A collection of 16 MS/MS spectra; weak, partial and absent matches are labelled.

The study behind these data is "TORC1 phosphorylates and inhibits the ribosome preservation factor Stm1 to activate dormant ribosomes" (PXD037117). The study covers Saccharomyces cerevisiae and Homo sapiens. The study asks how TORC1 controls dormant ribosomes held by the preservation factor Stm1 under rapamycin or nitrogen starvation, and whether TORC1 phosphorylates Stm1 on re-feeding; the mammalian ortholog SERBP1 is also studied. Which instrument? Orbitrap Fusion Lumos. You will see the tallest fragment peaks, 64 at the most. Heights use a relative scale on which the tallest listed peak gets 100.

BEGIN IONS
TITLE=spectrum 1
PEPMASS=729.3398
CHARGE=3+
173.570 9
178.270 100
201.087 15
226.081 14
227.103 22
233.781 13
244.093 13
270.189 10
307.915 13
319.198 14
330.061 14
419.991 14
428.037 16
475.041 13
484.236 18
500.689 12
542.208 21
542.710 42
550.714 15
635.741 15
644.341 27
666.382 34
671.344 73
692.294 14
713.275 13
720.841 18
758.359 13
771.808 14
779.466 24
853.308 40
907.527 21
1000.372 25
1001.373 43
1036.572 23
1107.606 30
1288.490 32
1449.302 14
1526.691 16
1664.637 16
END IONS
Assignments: -
Match: unidentified

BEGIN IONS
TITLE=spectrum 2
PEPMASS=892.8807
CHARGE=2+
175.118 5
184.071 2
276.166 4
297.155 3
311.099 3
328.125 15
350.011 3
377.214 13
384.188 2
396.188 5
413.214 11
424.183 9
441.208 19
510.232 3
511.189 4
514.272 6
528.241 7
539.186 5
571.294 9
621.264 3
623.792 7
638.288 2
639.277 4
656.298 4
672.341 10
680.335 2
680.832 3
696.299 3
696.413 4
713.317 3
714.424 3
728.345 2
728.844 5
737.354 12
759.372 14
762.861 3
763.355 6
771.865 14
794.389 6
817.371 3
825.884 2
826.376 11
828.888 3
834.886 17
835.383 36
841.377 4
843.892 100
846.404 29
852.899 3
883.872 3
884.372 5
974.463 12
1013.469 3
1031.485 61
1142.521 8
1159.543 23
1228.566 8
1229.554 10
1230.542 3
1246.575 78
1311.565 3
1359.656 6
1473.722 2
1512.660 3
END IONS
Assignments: precursor-H3PO4++ = 843.892, y12 = 1246.575, y10 = 1031.485, y8 = 846.404, y11 = 1159.543, b5-H3PO4 = 441.208, b4-H3PO4 = 328.125, y15-H3PO4++ = 771.865, y7 = 759.372, y3 = 377.214, y14++ = 737.354, y9 = 974.463, y6 = 672.341, y12-NH3 = 1229.554, y5 = 571.294, y12-H2O = 1228.566, y11-NH3 = 1142.521, b6-H3PO4 = 528.241, y12++ = 623.792, y13 = 1359.656, y4 = 514.272, precursor-NH3++ = 884.372, y14-NH3++ = 728.844, y1 = 175.118, b5 = 539.186, b7-H3PO4 = 656.298, a5 = 511.189, b9-H3PO4 = 841.377, y2 = 276.166, precursor-H2O++ = 883.872, b16-H3PO4 = 1512.660, y12-NH3 isotope = 1230.542, y10-H2O = 1013.469, b8-H3PO4 = 713.317, y13++ isotope = 680.832, y14-H2O++ = 728.345, y13++ = 680.335
Match: SGS(ph)NISQGQSSTGHTTR
ID confidence: 0.90
Not ruled out: S(ph)GSNISQGQSSTGHTTR [0.10]
Calculated monoisotopic mass: 1783.7486 Da
Residues the ladder does not order: S1-S3

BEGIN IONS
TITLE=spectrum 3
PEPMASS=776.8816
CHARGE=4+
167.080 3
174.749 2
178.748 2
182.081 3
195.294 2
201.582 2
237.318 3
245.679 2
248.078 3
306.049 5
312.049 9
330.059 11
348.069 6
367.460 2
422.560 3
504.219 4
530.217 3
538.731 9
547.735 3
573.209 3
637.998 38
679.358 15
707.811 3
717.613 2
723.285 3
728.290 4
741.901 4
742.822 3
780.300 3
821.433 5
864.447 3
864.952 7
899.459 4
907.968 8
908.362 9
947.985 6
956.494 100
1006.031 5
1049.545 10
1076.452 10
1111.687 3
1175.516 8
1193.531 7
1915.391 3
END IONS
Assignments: -
Match: not identified

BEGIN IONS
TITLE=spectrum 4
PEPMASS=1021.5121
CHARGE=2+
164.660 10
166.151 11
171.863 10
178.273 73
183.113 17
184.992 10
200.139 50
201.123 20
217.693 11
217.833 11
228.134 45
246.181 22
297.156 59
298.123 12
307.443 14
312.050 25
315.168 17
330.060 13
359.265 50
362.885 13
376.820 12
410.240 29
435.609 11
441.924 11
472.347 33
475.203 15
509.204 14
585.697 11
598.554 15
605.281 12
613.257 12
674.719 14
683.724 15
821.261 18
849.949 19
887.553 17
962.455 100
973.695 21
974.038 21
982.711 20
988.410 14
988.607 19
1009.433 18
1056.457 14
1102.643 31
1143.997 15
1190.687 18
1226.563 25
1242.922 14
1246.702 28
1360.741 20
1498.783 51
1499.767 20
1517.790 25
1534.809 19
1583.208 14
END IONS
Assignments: b3-H3PO4 = 297.156, a2 = 200.139, y3 = 359.265, b2 = 228.134, y4 = 472.347, y10 = 1102.643, b4-H3PO4 = 410.240, y12 = 1246.702, y15-NH3 = 1517.790, y2 = 246.181, y13 = 1360.741, y9 = 988.607, y15 = 1534.809, y8 = 887.553
Match: NIS(ph)LSSNGSNTNSTIILVK
ID confidence: 0.55
Not ruled out: NISLS(ph)SNGSNTNSTIILVK [0.30]; NISLSS(ph)NGSNTNSTIILVK [0.15]

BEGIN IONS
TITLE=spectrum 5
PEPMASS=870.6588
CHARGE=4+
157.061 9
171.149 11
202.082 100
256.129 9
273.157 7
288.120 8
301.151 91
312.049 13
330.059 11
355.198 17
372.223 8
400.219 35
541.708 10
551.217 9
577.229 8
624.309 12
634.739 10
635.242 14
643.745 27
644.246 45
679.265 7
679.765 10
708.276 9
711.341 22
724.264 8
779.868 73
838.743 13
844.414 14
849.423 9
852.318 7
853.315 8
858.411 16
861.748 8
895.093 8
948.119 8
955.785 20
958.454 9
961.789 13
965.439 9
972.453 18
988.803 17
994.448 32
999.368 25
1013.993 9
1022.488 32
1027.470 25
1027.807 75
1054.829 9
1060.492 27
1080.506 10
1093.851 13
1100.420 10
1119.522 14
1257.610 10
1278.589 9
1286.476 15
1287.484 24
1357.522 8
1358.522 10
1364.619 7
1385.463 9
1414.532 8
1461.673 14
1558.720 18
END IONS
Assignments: -
Match: no reliable match

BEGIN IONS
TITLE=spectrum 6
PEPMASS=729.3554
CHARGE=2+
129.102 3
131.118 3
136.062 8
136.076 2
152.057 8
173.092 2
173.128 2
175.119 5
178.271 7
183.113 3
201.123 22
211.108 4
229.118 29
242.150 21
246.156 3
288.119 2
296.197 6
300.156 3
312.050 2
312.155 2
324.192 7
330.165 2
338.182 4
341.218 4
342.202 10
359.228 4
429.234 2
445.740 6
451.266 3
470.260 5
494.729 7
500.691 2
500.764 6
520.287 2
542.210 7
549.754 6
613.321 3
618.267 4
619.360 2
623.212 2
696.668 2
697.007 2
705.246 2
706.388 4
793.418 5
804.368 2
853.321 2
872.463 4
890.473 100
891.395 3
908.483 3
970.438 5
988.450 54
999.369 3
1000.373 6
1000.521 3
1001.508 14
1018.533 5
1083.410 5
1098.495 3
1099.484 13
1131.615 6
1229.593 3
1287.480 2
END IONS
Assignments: y8-H3PO4 = 890.473, y8 = 988.450, b2 = 229.118, a2 = 201.123, int IQ = 242.150, y9-NH3 = 1099.484, b3 = 342.202, b3-H2O = 324.192, y8++ = 494.729, y10-H3PO4 = 1131.615, y9-H2O++ = 549.754, y8-H3PO4++ = 445.740, y8-H2O = 970.438, y9-H3PO4 = 1018.533, y1 = 175.119, y7-H3PO4 = 793.418, b4 = 470.260, b2-H2O = 211.108, y4 = 618.267, y6-H3PO4 = 706.388, y2 = 338.182, int VIQ = 341.218, y3 = 451.266, y7 = 891.395, y9-H2O = 1098.495, y10 = 1229.593, y6 = 804.368, y5-H3PO4 = 619.360, y4-H3PO4 = 520.287, immonium Y = 136.076
Match: EVIQPSSVS(ph)LYR
ID confidence: 0.98
Calculated monoisotopic mass: 1456.6963 Da
Residues the ladder does not order: E1-V2, S7-V8

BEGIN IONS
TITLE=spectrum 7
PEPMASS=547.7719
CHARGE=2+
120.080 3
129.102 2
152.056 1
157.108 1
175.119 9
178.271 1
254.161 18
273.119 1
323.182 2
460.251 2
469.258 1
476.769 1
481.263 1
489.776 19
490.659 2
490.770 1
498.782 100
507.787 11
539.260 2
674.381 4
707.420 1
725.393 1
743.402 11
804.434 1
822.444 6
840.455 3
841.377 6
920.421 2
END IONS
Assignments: -
Match: unassigned

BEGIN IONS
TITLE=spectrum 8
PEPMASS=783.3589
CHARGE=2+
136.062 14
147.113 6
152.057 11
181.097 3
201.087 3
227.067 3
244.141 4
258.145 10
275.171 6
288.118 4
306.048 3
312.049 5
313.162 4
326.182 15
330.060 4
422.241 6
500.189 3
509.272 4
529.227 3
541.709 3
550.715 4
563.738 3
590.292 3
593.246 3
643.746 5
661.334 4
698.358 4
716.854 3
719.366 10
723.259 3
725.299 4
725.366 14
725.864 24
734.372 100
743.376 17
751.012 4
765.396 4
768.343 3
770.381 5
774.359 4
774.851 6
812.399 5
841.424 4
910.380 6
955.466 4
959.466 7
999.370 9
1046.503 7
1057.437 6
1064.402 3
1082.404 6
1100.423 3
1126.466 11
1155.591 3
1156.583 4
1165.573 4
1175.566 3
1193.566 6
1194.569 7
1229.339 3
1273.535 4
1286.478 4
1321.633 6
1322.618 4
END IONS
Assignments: precursor-H3PO4++ = 734.372, b10-H2O = 1126.466, y2-NH3 = 258.145, b11-H3PO4 isotope = 1194.569, b10-H3PO4 = 1046.503, b9-H3PO4 = 959.466, b9 = 1057.437, y1 = 147.113, y3 = 422.241, precursor-NH3++ = 774.851, b11-H3PO4 = 1193.566, b12-H3PO4 = 1321.633, y2 = 275.171, b8 = 910.380, y6 = 770.381, b8-H3PO4 = 812.399, b2 = 244.141, y4 = 509.272, b3-H3PO4 = 313.162, b11-H2O = 1273.535, precursor-H2O++ = 774.359, y8 = 955.466, b12-H3PO4 isotope = 1322.618, y7 = 841.424, b7-H3PO4 = 698.358, y10 isotope = 1156.583, b6 = 725.299, b9++ = 529.227, b5-H2O = 593.246, y10 = 1155.591, b10-H2O++ = 563.738
Match: RSS(ph)SINANFSFQK
ID confidence: 0.85
Not ruled out: RS(ph)SSINANFSFQK [0.10]; RSSS(ph)INANFSFQK [0.05]
Calculated monoisotopic mass: 1564.7035 Da
Residues the ladder does not order: R1-S2, S4-I5

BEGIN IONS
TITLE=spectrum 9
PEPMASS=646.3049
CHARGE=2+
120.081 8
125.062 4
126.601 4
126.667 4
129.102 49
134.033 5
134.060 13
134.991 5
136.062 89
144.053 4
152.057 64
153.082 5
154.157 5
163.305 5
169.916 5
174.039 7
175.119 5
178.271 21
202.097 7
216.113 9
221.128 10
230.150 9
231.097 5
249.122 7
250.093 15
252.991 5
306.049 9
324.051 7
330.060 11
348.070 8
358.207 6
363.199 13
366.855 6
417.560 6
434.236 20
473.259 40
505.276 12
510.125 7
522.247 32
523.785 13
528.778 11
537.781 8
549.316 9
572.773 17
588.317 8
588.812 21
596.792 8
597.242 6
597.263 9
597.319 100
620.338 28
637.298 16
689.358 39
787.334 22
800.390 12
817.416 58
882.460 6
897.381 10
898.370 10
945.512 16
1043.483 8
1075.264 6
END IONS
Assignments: precursor-H3PO4++ = 597.319, y8-H3PO4 = 817.416, y9-H3PO4++ = 473.259, y7-H3PO4 = 689.358, y9++ = 522.247, y6 = 620.338, y7 = 787.334, y4 = 434.236, y10++ = 572.773, y9-H3PO4 = 945.512, precursor-H2O++ = 637.298, y10-H3PO4++ = 523.785, y3 = 363.199, b4 = 505.276, a2 = 221.128, y8-NH3 = 898.370, y8-H2O = 897.381, int TK = 230.150, y9 = 1043.483, immonium F = 120.081, b2 = 249.122, int TKQ = 358.207, y1 = 175.119
Match: FTKQS(ph)SVASTR
ID confidence: 0.85
Not ruled out: FTKQSS(ph)VASTR [0.15]
Calculated monoisotopic mass: 1290.5969 Da
Residues the ladder does not order: K3-Q4, S6-V7, S9-T10

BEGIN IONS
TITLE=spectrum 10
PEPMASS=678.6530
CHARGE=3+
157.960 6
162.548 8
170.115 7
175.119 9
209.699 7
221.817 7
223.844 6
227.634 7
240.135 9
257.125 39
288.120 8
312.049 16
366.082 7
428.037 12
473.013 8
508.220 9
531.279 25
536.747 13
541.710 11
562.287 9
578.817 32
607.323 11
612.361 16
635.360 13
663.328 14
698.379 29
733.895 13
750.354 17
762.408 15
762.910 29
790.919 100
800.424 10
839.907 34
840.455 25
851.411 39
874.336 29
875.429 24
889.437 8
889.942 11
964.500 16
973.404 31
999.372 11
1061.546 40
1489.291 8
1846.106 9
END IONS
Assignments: -
Match: no confident match

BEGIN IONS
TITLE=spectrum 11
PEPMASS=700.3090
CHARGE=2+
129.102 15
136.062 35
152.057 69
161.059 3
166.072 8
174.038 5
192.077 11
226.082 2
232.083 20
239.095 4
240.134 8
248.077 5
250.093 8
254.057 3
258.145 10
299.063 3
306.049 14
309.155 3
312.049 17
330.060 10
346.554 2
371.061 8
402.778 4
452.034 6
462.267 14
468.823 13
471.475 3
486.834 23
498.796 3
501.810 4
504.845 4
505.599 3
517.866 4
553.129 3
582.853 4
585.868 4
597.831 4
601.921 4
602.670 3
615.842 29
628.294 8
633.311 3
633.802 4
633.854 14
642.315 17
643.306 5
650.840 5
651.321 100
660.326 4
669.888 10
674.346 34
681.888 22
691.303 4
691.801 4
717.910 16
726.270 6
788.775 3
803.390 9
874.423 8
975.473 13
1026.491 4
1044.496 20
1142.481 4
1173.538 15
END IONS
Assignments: precursor-H3PO4++ = 651.321, y6 = 674.346, y10-H3PO4 = 1044.496, y11-H3PO4 = 1173.538, y4 = 462.267, y9 = 975.473, b2 = 258.145, y7 = 803.390, y8 = 874.423, b6-H3PO4 = 628.294, b2-H2O = 240.134, b6 = 726.270, y10 = 1142.481, precursor-NH3++ = 691.801, precursor-H2O++ = 691.303
Match: KES(ph)TAEPDSLSR
ID confidence: 0.90
Not ruled out: KEST(ph)AEPDSLSR [0.05]
Calculated monoisotopic mass: 1398.6028 Da
Residues the ladder does not order: K1-E2, P7-D8, S9-R12

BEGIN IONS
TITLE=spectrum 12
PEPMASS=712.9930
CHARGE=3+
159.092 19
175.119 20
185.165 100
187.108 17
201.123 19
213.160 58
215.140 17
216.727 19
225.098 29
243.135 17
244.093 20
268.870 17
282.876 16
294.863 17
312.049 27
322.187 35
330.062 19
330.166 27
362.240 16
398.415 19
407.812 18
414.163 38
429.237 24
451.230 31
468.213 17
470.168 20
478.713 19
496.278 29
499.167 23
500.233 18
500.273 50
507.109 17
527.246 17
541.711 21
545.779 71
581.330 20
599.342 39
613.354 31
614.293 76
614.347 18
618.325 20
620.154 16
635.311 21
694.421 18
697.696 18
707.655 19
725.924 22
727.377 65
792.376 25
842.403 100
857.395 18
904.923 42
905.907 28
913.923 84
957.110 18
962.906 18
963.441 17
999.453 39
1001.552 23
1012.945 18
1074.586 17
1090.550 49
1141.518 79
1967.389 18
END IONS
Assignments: y6 = 842.403, a2 = 185.165, y14-H3PO4++ = 913.923, y9-H3PO4 = 1141.518, y4 = 614.293, y5 = 727.377, b2 = 213.160, y2 = 322.187, y3 = 451.230, y12-H3PO4++ = 792.376, y10-H3PO4++ = 635.311, int NE = 244.093, y1 = 175.119, immonium W = 159.092, y14++ = 962.906
Match: LVNEWQKS(ph)TEDLYEFR
ID confidence: 0.60
Not ruled out: LVNEWQKST(ph)EDLYEFR [0.40]

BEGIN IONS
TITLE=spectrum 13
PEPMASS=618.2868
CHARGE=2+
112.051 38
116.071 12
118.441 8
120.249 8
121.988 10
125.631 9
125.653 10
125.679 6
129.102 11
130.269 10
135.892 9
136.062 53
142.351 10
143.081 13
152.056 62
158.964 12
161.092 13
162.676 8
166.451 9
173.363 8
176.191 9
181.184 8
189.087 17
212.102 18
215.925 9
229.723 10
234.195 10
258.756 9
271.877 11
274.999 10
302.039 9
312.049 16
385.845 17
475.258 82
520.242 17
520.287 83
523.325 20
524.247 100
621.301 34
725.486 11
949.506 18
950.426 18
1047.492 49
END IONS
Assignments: -
Match: unknown

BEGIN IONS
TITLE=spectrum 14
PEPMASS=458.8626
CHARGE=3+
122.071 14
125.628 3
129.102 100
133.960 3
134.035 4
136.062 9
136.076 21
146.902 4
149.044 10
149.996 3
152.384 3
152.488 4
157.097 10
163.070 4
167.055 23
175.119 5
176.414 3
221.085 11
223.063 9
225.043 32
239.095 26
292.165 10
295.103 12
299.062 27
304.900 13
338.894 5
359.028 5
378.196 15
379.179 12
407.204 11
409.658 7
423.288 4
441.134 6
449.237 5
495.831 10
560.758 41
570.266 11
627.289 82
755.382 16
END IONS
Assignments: a2 = 129.102, y5-H3PO4 = 627.289, y9-H3PO4++ = 560.758, immonium Y = 136.076, y6-H3PO4 = 755.382, y6-H3PO4++ = 378.196, y3-H3PO4 = 407.204, y4-H3PO4 = 570.266, int YK = 292.165, b2 = 157.097, y1 = 175.119
Match: GVSDYKGYYS(ph)R
ID confidence: 0.99
Calculated monoisotopic mass: 1373.5653 Da
Residues the ladder does not order: G1-V2, S3-S10

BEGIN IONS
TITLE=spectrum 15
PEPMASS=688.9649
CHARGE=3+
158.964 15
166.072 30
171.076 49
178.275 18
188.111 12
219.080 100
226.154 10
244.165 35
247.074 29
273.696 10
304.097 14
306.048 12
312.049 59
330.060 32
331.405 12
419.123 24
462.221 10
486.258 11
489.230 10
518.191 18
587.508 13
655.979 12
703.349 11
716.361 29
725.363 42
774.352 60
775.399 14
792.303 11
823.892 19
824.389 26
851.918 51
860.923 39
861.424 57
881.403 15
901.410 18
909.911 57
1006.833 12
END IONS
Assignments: -
Match: no confident match

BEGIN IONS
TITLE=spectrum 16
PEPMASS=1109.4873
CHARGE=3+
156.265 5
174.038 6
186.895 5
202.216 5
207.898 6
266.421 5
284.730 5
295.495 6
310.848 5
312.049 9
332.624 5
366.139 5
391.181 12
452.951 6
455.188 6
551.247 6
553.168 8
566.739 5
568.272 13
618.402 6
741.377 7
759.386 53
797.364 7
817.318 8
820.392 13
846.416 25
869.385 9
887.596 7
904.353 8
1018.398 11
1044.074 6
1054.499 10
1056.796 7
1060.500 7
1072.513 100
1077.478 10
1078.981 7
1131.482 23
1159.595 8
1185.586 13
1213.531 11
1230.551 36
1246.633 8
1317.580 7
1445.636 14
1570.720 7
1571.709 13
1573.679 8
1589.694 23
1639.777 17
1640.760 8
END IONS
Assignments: -
Match: none found